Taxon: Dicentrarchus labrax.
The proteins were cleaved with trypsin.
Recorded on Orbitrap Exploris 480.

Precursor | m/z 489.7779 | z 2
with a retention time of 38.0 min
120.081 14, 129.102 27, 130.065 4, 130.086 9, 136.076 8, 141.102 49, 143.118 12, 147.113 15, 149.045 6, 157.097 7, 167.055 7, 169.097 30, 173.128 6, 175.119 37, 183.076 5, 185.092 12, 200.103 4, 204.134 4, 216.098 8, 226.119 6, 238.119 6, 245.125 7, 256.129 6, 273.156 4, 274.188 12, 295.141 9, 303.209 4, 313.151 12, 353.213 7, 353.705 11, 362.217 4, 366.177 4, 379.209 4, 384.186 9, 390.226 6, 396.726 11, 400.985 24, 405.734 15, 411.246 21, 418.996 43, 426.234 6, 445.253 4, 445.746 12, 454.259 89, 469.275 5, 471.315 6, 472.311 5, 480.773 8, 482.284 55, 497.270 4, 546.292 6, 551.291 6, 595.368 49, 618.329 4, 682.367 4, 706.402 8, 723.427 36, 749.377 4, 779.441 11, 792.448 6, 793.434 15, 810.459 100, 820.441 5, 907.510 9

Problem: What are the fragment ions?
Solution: a(2) at 141.102, int(PS-CO) at 157.097, b(2) at 169.097, y(1) at 175.119, int(PS) at 185.092, int(SQ) at 216.098, b(3)-H2O at 238.119, b(3) at 256.129, y(2) at 274.188, int(PSQ-H2O) at 295.141, int(PSQ) at 313.151, y(6)-NH3^2+ at 353.705, y(6)^2+ at 362.217, b(4)-H2O at 366.177, b(4) at 384.186, y(7)-H2O^2+ at 396.726, y(7)^2+ at 405.734, y(3) at 411.246, int(PSQL) at 426.234, y(8)-H2O^2+ at 445.253, y(8)-NH3^2+ at 445.746, y(8)^2+ at 454.259, a(5) at 469.275, precursor-H2O^2+ at 480.773, y(4) at 482.284, b(5) at 497.270, y(5) at 595.368, y(6)-NH3 at 706.402, y(6) at 723.427, y(7)-H2O at 792.448, y(7)-NH3 at 793.434, y(7) at 810.459, y(8) at 907.510

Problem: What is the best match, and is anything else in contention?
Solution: {"APSQLAHVR": "99%"}

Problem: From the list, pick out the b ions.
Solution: b2, b3, b4 and b5.

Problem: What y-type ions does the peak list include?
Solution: y1, y2, y3, y4, y5, y6, y7 and y8.